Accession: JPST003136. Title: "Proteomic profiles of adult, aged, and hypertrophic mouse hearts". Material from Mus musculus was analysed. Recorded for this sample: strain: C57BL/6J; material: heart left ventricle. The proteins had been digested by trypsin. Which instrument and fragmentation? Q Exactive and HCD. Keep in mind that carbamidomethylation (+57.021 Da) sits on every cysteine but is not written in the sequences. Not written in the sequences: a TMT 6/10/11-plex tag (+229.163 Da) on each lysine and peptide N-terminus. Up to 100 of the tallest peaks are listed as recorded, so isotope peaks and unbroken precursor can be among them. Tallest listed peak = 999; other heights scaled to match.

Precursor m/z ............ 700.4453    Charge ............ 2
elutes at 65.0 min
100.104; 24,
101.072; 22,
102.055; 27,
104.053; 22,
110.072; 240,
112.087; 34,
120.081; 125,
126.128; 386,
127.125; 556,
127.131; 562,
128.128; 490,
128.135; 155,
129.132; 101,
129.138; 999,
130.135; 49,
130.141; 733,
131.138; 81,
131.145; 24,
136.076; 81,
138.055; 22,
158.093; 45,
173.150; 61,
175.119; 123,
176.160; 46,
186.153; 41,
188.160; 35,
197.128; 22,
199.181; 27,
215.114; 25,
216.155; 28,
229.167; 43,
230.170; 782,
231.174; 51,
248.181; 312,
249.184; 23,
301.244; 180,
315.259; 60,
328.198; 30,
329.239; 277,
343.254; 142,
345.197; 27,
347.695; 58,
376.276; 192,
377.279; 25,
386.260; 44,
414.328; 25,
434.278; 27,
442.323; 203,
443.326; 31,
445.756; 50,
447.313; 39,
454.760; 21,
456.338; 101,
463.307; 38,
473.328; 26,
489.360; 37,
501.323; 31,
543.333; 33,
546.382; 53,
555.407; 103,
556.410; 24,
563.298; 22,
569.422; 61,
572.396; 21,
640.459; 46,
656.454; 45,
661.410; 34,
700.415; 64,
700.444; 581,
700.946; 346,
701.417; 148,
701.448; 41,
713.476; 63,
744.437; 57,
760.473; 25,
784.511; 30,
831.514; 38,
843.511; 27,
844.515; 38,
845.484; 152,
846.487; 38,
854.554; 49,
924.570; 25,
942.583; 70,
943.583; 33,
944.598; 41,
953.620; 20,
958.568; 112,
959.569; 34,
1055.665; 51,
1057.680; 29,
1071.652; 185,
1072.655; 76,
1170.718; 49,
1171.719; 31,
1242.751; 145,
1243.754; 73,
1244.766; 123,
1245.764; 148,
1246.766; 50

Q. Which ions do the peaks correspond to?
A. 112.087 immonium R-NH3, 126.128 reporter ion, 127.125 reporter ion, 127.131 reporter ion, 128.128 reporter ion, 128.135 reporter ion, 129.132 reporter ion, 129.138 reporter ion, 130.135 reporter ion, 130.141 reporter ion, 131.138 reporter ion, 131.145 reporter ion, 158.093 y1-NH3, 175.119 y1, 215.114 y2-NH3, 230.170 tag ion, 231.174 tag ion isotope, 301.244 a1, 328.198 y3-NH3, 329.239 b1, 414.328 a2, 442.323 b2, 443.326 b2 isotope, 555.407 b3, 556.410 b3 isotope, 656.454 b4, 700.444 precursor²⁺, 700.946 precursor²⁺ isotope, 701.448 precursor²⁺ 2nd isotope, 713.476 b5, 744.437 y8, 784.511 b6, 845.484 y9, 846.487 y9 isotope, 924.570 b8-H2O, 942.583 b8, 943.583 b8 isotope, 958.568 y10, 959.569 y10 isotope, 1055.665 b9, 1071.652 y11, 1072.655 y11 isotope

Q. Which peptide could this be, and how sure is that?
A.
1. VLITGATGLLGR 99%

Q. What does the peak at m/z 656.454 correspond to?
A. You are looking at b4 at m/z 656.454, which corresponds to the first 4 residues (VLIT), charge 1+.

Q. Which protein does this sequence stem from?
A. Methionine adenosyltransferase 2 subunit beta (Mat2b, Q99LB6), residues 31 to 42.

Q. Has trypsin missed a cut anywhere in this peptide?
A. No site was missed.

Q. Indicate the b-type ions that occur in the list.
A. b1, b2, b3, b4, b5, b6, b8 and b9.